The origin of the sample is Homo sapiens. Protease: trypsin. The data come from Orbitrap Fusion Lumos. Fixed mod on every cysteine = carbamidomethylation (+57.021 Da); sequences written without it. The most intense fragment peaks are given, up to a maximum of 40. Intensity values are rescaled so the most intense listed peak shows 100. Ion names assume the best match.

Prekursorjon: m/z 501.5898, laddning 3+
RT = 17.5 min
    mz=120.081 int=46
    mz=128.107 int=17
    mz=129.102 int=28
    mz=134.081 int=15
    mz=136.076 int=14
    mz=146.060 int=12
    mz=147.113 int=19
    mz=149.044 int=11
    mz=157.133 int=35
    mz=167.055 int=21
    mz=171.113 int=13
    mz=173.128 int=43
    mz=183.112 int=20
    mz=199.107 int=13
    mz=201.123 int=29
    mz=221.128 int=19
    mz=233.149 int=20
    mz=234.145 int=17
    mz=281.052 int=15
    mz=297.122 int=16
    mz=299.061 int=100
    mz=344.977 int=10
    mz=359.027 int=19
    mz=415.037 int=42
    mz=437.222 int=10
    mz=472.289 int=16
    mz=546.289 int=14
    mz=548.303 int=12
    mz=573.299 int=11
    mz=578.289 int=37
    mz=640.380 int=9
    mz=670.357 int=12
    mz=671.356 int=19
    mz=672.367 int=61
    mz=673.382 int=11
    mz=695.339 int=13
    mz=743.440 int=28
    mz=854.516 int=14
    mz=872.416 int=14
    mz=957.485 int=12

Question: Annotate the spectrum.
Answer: 147.113: y1 | 548.303: y5 | 695.339: y6 | 578.289: y10++ | 201.123: b2 | 546.289: b5 | 129.102: y1-H2O | 183.112: b2-H2O | 173.128: a2 | 120.081: immonium F | 136.076: immonium Y

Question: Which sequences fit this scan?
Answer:
- VTFPTYVM[Oxidation]GDTKK | 0.99

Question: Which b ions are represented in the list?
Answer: b2 and b5.

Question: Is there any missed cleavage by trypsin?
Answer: Cleavage did not occur after K12; the total is 1.

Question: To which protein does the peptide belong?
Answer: Isoform 3 of Calcium-binding tyrosine phosphorylation-regulated protein (CABYR, O75952-3), residues 242 to 254.

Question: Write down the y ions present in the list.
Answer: y1, y5, y6 and y10.